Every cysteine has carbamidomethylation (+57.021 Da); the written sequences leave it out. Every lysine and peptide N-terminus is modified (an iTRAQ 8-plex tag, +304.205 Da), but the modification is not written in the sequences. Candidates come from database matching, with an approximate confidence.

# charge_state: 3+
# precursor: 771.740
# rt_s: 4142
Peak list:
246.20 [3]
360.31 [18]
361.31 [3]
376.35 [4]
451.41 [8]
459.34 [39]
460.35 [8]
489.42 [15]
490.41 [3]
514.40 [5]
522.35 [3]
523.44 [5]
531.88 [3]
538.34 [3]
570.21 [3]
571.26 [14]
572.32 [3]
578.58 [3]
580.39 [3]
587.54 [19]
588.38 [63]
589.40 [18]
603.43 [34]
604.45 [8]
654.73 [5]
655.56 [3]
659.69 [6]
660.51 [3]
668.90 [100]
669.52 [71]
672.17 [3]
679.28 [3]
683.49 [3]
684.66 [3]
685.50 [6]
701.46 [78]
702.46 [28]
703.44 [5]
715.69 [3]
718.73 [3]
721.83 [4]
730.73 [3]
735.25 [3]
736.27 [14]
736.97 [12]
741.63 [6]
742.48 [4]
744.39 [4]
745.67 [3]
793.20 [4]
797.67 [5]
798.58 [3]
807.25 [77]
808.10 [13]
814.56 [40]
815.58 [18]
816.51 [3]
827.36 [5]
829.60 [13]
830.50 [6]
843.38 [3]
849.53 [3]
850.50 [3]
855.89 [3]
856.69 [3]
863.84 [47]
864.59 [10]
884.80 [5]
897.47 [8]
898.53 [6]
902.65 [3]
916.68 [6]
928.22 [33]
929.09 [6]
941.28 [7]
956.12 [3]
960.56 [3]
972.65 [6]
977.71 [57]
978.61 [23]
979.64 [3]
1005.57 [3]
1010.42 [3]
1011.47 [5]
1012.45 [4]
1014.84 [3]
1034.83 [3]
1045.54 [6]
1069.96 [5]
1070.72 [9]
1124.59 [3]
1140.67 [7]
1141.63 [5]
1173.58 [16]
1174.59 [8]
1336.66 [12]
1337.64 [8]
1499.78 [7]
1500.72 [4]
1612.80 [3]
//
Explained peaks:
m/z 246.20: y2 +AR
m/z 360.31: y3 +N
m/z 459.34: y4 +V
m/z 588.38: y5 +E
m/z 701.46: y6 +I
m/z 814.56: y7 +I
m/z 1140.67: y9 +YY
m/z 855.89: y14++
m/z 376.35: b1 +A
m/z 489.42: b2 +L
m/z 603.43: b3 +N
m/z 829.60: b5 +PE
m/z 916.68: b6 +S
m/z 1045.54: b7 +E
m/z 1173.58: b8 +Q
m/z 587.54: b8++
m/z 1336.66: b9 +Y
m/z 668.90: b9++
m/z 1499.78: b10 +Y
m/z 1612.80: b11 +I
m/z 863.84: b12++ +I
m/z 928.22: b13++ +E
m/z 571.26: y9++ or y5-NH3
m/z 807.25: b11++ or y13++
m/z 977.71: b14++ or y8
m/z 361.31: y3 M+1
m/z 460.35: y4 M+1
m/z 490.41: b2 M+1
m/z 589.40: y5 M+1
m/z 604.45: b3 M+1
m/z 702.46: y6 M+1
m/z 815.58: y7 M+1
m/z 830.50: b5 M+1
m/z 1141.63: y9 M+1
m/z 1174.59: b8 M+1
m/z 1337.64: b9 M+1
m/z 1500.72: b10 M+1
Best match: ALNPESEQYYIIEVNAR
Estimated confidence: very strong
Modified residues: only the fixed ones
Calculated mass: 2312.1955 Da
Intensity explained: 69%
Bonds covered: 14 of 16
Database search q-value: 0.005
Peptide ends: one end was not made by the enzyme
Stretches of unproven order: P4-E5, A16-R17

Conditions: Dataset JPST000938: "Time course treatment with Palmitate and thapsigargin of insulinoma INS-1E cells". Sample origin: Rattus rattus. Sample details: material: INS-1E insulinoma cells; strain: INS-1E. Enzymatic digestion was performed using trypsin. Fragmentation was carried out by CID, with LTQ Orbitrap Velos as the instrument. MS2 resolution: low (0.5 m/z tolerance).